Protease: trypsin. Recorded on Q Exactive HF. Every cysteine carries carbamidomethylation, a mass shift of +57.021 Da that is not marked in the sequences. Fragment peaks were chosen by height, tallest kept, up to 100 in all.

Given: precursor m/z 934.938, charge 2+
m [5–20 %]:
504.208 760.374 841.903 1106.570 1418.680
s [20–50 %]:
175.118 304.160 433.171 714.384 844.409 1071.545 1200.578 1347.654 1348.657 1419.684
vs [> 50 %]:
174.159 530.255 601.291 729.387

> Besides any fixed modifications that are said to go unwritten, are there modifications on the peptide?
No, there is none to report.

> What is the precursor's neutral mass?
It comes to 1867.861 Da, via (m/z − 1.00728) × 2.

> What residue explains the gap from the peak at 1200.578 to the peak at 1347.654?
They sit 147.076 apart, and that matches phenylalanine (F) (residue mass 147.068).

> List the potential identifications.
ADYTAFENIDKAPEER 0.99

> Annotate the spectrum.
530.26 = y4, 729.39 = y6, 601.29 = y5, 304.16 = y2, 175.12 = y1, 844.41 = y7, 1348.66 = y11 iso1, 1200.58 = y10, 1347.65 = y11, 1071.55 = y9, 1419.68 = y12 iso1, 433.17 = b4-H2O, 504.21 = b5-H2O, 1418.68 = y12, 760.37 = y13++, 841.90 = y14++

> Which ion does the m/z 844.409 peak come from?
It is y7 at m/z 844.409: the last 7 residues (DKAPEER), charge 1+.